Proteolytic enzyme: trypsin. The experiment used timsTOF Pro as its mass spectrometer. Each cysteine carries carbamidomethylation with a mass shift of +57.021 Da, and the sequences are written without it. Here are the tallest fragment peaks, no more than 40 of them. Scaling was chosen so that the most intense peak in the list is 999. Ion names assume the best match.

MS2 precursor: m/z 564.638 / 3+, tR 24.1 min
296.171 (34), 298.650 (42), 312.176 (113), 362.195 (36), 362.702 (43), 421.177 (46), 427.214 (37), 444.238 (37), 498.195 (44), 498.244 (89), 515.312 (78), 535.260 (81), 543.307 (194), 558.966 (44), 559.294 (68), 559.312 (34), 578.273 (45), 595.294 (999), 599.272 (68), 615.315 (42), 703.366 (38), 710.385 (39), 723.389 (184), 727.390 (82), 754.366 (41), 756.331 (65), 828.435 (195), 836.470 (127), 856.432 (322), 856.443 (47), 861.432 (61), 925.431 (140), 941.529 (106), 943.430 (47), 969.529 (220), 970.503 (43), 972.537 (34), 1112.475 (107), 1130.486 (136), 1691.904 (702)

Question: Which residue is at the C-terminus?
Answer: That is arginine (R).

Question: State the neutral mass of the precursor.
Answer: 1690.892 Da, from (m/z − 1.00728) × 3.

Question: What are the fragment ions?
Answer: 312.176 (y2); 498.244 (y4); 595.294 (y5); 723.389 (y6); 362.195 (y6^2); 836.470 (y7); 444.238 (b4); 543.307 (b5); 727.390 (b7); 856.432 (b8); 969.529 (b9); 578.273 (y5-NH3); 427.214 (b4-NH3); 515.312 (a5); 828.435 (a8); 941.529 (a9); 558.966 (p-NH3^3); 1691.904 (p)

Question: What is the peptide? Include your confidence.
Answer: MRVGVPSEIKPGEHR - 0.99

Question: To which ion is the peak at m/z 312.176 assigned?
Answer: The peak at m/z 312.176 is y2: the last 2 residues (HR), charge 1+.